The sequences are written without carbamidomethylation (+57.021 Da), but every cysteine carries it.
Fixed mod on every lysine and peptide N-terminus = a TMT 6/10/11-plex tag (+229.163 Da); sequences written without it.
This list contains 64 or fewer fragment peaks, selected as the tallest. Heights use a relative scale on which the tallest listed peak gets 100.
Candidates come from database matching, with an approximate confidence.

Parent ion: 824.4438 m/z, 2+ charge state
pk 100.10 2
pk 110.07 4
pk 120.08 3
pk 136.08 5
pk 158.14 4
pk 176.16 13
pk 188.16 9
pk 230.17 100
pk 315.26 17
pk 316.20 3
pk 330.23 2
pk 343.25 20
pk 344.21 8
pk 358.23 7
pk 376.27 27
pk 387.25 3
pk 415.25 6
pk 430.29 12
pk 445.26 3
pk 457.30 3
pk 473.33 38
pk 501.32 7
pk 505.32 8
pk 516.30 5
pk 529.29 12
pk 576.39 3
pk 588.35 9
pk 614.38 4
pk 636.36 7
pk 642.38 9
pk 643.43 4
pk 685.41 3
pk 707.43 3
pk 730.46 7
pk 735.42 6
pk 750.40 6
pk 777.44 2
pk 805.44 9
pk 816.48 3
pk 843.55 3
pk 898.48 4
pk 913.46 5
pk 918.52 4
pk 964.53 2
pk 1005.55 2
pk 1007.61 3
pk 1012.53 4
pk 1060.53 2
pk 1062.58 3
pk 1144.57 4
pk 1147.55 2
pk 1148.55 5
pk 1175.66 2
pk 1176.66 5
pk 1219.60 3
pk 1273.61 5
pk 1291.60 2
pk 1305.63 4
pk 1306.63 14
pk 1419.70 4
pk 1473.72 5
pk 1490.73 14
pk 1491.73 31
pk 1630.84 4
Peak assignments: imm. F 120.08, imm. Y 136.08, intact tag 230.17, a1 315.26, b1 343.25, y1 376.27, b2 430.29, a3 473.33, b3 501.32, y2 505.32, b4 588.35, y3 636.36, a5 707.43, b5 735.42, y4 750.40, b6 898.48, y5 913.46, b7 1012.53, y6 1060.53, y9 1305.63
Candidates:
* ISASFYNMEK [99%]
Explained intensity: 54%
Cleavages seen: 9 of 9
Source protein: RRM domain-containing protein (NEMVEDRAFT_v1g113484, A7SCN6)
Protein positions: 421-430
Stretches of unproven order: none

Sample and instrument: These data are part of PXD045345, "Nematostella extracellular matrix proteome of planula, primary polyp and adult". Species of origin: Nematostella vectensis. Sample details: material: decellularized mesoglea (extracellular matrix). Proteolysis: trypsin. The mass spectrometer was Q Exactive.